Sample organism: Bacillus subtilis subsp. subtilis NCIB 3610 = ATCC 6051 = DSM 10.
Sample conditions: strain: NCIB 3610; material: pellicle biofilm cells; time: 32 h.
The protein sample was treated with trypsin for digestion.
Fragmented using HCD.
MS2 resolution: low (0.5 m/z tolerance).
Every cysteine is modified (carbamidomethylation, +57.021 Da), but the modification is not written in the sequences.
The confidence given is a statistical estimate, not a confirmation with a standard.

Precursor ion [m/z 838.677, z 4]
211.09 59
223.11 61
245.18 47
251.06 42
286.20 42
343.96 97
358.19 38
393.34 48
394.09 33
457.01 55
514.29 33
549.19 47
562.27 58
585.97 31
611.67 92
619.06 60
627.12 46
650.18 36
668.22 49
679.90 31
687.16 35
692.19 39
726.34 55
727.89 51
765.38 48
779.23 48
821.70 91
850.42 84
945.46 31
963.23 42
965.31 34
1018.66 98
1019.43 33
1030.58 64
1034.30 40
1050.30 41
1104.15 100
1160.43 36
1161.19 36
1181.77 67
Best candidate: HIALNHVSSPLTEELMESADLVLAMTHQHK
Conf.: fairly confident, 90%
PTMs: none | Molecular formula: C145H235N41O46S2 | Monoisotopic mass: 3350.6751 Da | Intensity explained: 20% | Cleavages seen: 6 of 29 | Protein: Protein-arginine-phosphatase (ywlE, P39155) | Position in protein: 59-88
Peak assignments: 223.11 -> a2 | 251.06 -> b2 | 393.34 -> b7²⁺ | 549.19 -> y4 or b5 | 650.18 -> y5 | 821.70 -> b15²⁺ | 965.31 -> y8 | 1030.58 -> b19²⁺